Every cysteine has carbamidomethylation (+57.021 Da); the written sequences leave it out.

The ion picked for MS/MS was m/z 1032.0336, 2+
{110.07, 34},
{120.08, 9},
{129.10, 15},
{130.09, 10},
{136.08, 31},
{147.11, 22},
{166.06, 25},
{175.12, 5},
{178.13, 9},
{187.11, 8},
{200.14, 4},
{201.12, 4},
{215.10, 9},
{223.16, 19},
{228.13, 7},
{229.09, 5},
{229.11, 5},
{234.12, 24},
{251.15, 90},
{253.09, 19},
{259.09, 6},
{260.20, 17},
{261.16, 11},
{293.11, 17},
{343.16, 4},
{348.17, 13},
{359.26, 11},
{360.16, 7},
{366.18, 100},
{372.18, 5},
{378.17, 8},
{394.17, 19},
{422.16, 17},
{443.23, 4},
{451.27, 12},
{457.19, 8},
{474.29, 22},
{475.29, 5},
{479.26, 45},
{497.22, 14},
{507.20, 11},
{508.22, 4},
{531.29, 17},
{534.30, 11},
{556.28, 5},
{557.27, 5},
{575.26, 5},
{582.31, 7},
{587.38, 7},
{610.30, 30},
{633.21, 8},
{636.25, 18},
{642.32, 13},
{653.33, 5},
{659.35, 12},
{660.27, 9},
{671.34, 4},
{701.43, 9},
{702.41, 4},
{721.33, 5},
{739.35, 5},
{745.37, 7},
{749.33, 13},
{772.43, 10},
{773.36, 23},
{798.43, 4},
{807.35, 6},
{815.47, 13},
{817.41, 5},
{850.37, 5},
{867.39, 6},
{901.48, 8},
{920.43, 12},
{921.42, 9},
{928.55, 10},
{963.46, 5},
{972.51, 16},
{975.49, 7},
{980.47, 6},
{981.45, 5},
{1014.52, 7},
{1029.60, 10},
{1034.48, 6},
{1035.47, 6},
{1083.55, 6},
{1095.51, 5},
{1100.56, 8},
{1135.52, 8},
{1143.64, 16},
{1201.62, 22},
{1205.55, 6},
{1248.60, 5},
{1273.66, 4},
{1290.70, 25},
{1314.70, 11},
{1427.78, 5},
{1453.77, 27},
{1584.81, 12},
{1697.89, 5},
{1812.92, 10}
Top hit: LHDLMYFNTLNNIDVIK
How sure: 99%
PTMs: none; Chemical formula: C94H147N23O27S; Theoretical neutral mass: 2062.0557 Da; Precursor error: -1.5 ppm; Matched intensity: 59%; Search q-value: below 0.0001; Protein: Cytosolic phospholipase A2 (Pla2g4a, P47713); Residues: 692-708; Organism: Mus musculus; Measured neutral mass: 2062.053 Da; Residues whose order the peaks leave open: none
Assigned peaks: {"immonium H": 110.07, "immonium F": 120.08, "y1-H2O": 129.10, "y1-NH3": 130.09, "immonium Y": 136.08, "y1": 147.11, "internal-LN-CO": 200.14, "a2": 223.16, "internal-LN": 228.13, "internal-NN": 229.09, "b2": 251.15, "internal-HD": 253.09, "y2": 260.20, "internal-NID": 343.16, "b3-H2O": 348.17, "y3": 359.26, "internal-DLM": 360.16, "b3": 366.18, "internal-NTLN": 443.23, "a4": 451.27, "y4": 474.29, "b4": 479.26, "internal-HDLM": 497.22, "y5": 587.38, "b5": 610.30, "y6": 701.43, "a6": 745.37, "b6": 773.36, "y7-NH3": 798.43, "b7": 920.43, "y8": 928.55, "y16(2+)": 975.49, "y9": 1029.60, "b8": 1034.48, "b8 iso1": 1035.47, "b9": 1135.52, "y10": 1143.64, "b10": 1248.60, "y11": 1290.70, "y12": 1453.77, "y13": 1584.81, "y14": 1697.89, "y15": 1812.92}
Probable co-eluting peptide: DVYEELLTQAEIQGNVNK (2+, m/z 1032.02): b2 215.10, y2 261.16, b3 378.17, y5 531.29, b5 636.25, y6 659.35, b6 749.33, y7 772.43, y8 901.48, b8 963.46, y9 972.51, y11 1201.62, y12 1314.70, y13 1427.78

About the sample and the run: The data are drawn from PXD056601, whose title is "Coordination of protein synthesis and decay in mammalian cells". The specimen is from Mus musculus. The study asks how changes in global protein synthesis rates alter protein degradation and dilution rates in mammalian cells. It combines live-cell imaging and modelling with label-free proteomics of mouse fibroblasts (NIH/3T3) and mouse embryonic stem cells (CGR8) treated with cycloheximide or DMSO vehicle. Cleavage enzyme: trypsin. Measured on Orbitrap Exploris 480 (HCD).